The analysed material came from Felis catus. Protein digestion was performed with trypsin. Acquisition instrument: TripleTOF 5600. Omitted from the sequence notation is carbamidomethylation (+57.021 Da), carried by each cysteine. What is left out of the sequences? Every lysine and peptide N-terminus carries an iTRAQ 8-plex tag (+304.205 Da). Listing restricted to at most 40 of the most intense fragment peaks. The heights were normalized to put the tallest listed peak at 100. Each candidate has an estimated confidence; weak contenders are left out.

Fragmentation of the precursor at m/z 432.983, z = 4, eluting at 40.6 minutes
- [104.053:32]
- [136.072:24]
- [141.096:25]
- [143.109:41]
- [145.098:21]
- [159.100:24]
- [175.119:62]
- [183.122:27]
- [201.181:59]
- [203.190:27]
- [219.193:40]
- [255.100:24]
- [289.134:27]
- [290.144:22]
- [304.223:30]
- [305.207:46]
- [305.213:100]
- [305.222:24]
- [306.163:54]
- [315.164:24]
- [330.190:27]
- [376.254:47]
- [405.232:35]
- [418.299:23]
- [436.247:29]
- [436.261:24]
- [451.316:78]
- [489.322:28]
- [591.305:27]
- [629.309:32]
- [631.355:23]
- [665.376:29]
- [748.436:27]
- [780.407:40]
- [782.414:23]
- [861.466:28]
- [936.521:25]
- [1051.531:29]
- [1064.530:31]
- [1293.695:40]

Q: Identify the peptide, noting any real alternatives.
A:
1) MLEDRDLFVMR 0.99

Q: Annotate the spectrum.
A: imm M = 104.053, y1+ = 175.119, y2-NH3+ = 289.134, whole tag = 305.213, y2+ = 306.163, y3+ = 405.232, b1+ = 436.247, y5+ = 665.376, y6+ = 780.407, y7+ = 936.521, y8+ = 1051.531, b6+ = 1064.530

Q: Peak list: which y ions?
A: y1, y2, y3, y5, y6, y7 and y8.

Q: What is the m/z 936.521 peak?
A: That's y7+ at m/z 936.521, in other words the last 7 residues (RDLFVMR), charge 1+.

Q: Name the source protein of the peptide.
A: Eukaryotic translation initiation factor 3 subunit A (EIF3A, A0ABI7WQT7), residues 753 to 763.

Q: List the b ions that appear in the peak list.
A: b1 and b6.